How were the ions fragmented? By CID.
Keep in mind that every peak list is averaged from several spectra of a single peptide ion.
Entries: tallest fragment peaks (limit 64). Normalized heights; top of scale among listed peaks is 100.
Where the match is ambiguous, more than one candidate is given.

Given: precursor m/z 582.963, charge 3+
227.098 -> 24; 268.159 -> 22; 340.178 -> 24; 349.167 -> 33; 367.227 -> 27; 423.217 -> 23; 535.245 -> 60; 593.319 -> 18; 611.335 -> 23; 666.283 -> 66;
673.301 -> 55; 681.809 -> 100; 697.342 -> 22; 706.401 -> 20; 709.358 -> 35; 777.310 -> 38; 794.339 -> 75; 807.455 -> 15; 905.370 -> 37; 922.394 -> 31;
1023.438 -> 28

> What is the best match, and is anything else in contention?
ALTVPELTQQMWDSK
Certainty: 99%

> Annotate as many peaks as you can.
349.17 y3 +DSK; 535.25 y4 +W; 666.28 y5 +M; 794.34 y6 +Q; 922.39 y7 +Q; 1023.44 y8 +T; 681.81 y11(2+) +PEL; 611.34 b6; 777.31 y6-NH3; 905.37 y7-NH3; 673.30 y11-NH3(2+); 268.16 b3-H2O; 367.23 b4-H2O; 593.32 b6-H2O; 706.40 b7-H2O; 807.46 b8-H2O; 227.10 int(PE); 340.18 int(PEL); 697.34 int(PELTQQ)

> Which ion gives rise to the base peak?
The signal at m/z 681.809 is annotated y11(2+): the last 11 residues (PELTQQMWDSK), charge 2+.

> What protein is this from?
Tubulin beta-7 chain (TUBB7, Q41784), residues 283 to 297.

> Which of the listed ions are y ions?
y3, y4, y5, y6, y7, y8 and y11.